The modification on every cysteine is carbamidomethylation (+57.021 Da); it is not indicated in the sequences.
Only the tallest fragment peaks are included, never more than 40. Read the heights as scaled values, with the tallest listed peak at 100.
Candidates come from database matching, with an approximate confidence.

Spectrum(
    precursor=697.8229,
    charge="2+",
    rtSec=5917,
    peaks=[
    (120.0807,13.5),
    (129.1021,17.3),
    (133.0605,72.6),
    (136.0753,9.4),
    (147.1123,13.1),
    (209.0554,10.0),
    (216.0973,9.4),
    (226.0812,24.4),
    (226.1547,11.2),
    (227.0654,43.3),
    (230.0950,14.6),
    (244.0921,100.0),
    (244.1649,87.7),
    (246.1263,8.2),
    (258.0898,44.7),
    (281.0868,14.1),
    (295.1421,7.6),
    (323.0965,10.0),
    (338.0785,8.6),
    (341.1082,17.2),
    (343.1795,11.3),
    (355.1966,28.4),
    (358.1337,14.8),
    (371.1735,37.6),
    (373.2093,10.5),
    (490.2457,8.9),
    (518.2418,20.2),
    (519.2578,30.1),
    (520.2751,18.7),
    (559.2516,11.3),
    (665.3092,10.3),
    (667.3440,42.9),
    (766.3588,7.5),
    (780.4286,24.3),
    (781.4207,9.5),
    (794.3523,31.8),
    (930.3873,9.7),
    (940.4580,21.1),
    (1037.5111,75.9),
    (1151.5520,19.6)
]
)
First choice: DQNPCIFFEPK (prob. 99%)
Mods: only the fixed ones | Elemental formula: C63H91N15O19S | Precursor error: -1.7 ppm | Matched intensity: 81% | Bond coverage: 9 of 10 | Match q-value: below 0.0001 | Source protein: 3-methyl-2-oxobutanoate dehydrogenase (2-methylpropanoyl-transferring) (MEDL_32571, A0A8S3SDW7) | Observed mass: 1393.631 Da | Order taken from the database: D1-Q2
Peak assignments: 120.0807 is F immonium, 129.1021 is y1-18, 147.1123 is y1, 216.0973 is a2, 226.0812 is b2-18, 226.1547 is y2-18, 227.0654 is b2-17, 230.0950 is PC-28 internal, 244.0921 is b2, 244.1649 is y2, 258.0898 is PC internal, 295.1421 is FF internal, 341.1082 is b3-17, 355.1966 is y3-18, 358.1337 is b3, 371.1735 is PCI internal, 373.2093 is y3, 518.2418 is PCIF internal, 519.2578 is y8(2+), 520.2751 is y4, 665.3092 is PCIFF internal, 667.3440 is y5, 780.4286 is y6, 794.3523 is PCIFFE internal, 940.4580 is y7, 1037.5111 is y8, 1151.5520 is y9

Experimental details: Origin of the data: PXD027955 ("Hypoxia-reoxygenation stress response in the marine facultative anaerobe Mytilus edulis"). Taxonomy: Mytilus edulis. Conditions of this sample: material: digestive gland mitochondria; extract: phosphoprotein enrichment; treatment: normoxic control. Enzyme used for proteolysis: trypsin. What were the spectra measured on? Q Exactive.